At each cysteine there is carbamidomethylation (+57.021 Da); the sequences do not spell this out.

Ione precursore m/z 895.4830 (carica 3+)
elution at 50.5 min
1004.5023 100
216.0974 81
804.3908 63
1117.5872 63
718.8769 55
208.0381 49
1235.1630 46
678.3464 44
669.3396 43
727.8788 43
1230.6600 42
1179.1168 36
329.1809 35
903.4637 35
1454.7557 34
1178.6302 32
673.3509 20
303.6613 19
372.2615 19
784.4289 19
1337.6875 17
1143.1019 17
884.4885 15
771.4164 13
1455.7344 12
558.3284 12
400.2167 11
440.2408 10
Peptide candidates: {"SQLAAGSRLPESGTVLLTVMDADKPK": "near certain"}
Modifications: none | Chemical formula: C115H198N32O39S | Bond coverage: 14 of 25 | Measured neutral mass: 2683.427 Da | Order not shown by the fragments: S1-Q2, A5-R8, P10-T14, A22-D23, K24-K26
Annotation: 372.2615 = y3 +KPK | 558.3284 = y5 +AD | 673.3509 = y6 +D | 804.3908 = y7 +M | 903.4637 = y8 +V | 1004.5023 = y9 +T | 1117.5872 = y10 +L | 1230.6600 = y11 +L | 1143.1019 = y22^2 | 1178.6302 = y23^2 +A | 1235.1630 = y24^2 +L | 216.0974 = b2 +SQ | 329.1809 = b3 +L | 400.2167 = b4 +A | 771.4164 = b8 | 884.4885 = b9 +L | 678.3464 = b14^2 | 1454.7557 = b15 +V | 727.8788 = b15^2 | 784.4289 = b16^2 +L | 1337.6875 = b14-H2O | 669.3396 = b14-H2O^2 | 718.8769 = b15-H2O^2

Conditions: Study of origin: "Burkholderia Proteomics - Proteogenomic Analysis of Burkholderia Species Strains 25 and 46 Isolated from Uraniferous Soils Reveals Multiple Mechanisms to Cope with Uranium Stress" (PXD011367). The analysed material came from Burkholderia sp. H5.7(2011). Sample conditions: strain: SRS-46; genome: SAMN08567954; material: cells; treatment: untreated (no uranium); dose: 0 µM uranium; time: 1 day; medium: 4 M medium with 0.04% yeast extract. Peptides were produced with trypsin as the protease. Source instrument: Q Exactive.